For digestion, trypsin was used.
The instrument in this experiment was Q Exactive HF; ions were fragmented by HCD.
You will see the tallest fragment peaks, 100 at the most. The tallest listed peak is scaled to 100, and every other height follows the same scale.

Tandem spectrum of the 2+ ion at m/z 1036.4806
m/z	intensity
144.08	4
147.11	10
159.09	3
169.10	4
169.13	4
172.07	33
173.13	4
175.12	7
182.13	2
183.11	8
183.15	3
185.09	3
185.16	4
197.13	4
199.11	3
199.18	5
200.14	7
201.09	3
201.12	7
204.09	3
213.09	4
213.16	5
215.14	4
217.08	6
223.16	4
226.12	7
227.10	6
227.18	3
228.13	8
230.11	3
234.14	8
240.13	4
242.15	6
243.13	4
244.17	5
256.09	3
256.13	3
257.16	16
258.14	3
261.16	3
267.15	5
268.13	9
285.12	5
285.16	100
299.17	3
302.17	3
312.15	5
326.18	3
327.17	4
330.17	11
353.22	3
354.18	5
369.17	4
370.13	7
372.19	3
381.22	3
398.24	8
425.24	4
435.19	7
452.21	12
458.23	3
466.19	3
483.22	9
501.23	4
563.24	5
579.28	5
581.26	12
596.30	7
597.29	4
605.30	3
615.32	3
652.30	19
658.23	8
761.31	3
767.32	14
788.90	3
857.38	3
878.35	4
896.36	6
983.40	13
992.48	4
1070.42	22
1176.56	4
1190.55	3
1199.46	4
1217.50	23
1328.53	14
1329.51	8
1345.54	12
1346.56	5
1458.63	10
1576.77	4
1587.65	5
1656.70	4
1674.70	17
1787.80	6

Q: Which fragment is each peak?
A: 285.16 -> b3 | 172.07 -> b2 | 1217.50 -> y10 | 1070.42 -> y9 | 652.30 -> y5 | 1674.70 -> y14 | 257.16 -> a3 | 767.32 -> y6 | 1328.53 -> y11-17 | 983.40 -> y8 | 581.26 -> y4 | 452.21 -> y3 | 1345.54 -> y11 | 330.17 -> int(ISE) | 147.11 -> y1 | 1458.63 -> y12 | 268.13 -> b3-17 | 183.11 -> int(IS-18) | 398.24 -> b4 | 234.14 -> y2 | 201.12 -> int(IS) | 596.30 -> b6-18 | 435.19 -> y3-17 | 1787.80 -> y15 | 217.08 -> int(SE) | 242.15 -> int(IQ) | 896.36 -> y7 | 312.15 -> int(ISE-18) | 267.15 -> b3-18 | 1587.65 -> y13 | 563.24 -> y4-18 | 199.18 -> int(LI-28) | 144.08 -> a2 | 215.14 -> int(EI-28) | 243.13 -> int(EI) | 1199.46 -> y10-18 | 597.29 -> b6-17 | 173.13 -> int(IS-28) | 878.35 -> y7-18 | 1656.70 -> y14-18 | 381.22 -> b4-17 | 201.09 -> int(AE) | 159.09 -> immonium W | 227.18 -> int(LI)

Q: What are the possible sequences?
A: NGLISEIQFSSEDAEW(diox)SK, probability 0.90

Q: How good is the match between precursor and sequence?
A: The computed m/z is 1036.4764; the error is therefore +4.1 ppm.

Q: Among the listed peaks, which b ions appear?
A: b2, b3 and b4.

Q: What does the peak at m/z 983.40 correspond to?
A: m/z 983.40 is due to y8, that is, the last 8 residues (SEDAEWSK), charge 1+.

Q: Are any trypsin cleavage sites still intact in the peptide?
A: Zero.